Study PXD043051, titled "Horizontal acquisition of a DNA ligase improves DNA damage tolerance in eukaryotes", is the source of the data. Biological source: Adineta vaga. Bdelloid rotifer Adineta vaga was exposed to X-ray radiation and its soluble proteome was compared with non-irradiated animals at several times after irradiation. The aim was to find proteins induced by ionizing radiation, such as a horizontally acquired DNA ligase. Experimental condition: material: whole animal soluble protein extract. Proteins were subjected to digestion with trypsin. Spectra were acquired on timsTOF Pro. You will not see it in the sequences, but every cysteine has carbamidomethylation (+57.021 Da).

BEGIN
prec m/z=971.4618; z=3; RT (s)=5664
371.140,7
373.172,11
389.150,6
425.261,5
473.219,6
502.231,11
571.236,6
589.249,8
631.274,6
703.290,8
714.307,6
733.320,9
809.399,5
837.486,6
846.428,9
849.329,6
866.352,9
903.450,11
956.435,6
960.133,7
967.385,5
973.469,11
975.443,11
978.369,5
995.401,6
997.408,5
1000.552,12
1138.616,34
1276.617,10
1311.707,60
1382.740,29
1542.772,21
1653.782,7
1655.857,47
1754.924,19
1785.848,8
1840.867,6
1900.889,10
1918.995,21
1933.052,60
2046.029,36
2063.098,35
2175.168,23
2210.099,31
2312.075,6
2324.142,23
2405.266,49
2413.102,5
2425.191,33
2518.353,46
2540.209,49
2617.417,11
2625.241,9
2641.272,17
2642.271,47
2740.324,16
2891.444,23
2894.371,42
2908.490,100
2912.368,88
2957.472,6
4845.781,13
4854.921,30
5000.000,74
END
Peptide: GDVTDTNYEYVLCAPDVYADILHLR
ID confidence: near certain
Alternatives: none
Theoretical neutral mass: 2911.3698 Da; Matched intensity: 42%; Cleavages seen: 16 of 24; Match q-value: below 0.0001; Observed mass: 2911.364 Da; Stretches of unproven order: G1-D2, P15-V17, A19-L22, H23-R25
Assigned peaks: 425.261 = y3, 837.486 = y7, 1000.552 = y8, 1311.707 = y11, 1382.740 = y12, 1542.772 = y13, 1655.857 = y14, 1754.924 = y15, 2210.099 = y18, 2324.142 = y19, 2425.191 = y20, 2540.209 = y21, 2641.272 = y22, 2740.324 = y23, 373.172 = b4, 589.249 = b6, 703.290 = b7, 866.352 = b8, 995.401 = b9, 571.236 = b6-H2O, 849.329 = b8-NH3, 978.369 = b9-NH3, 2912.368 = parent, 2642.271 = y22 isotope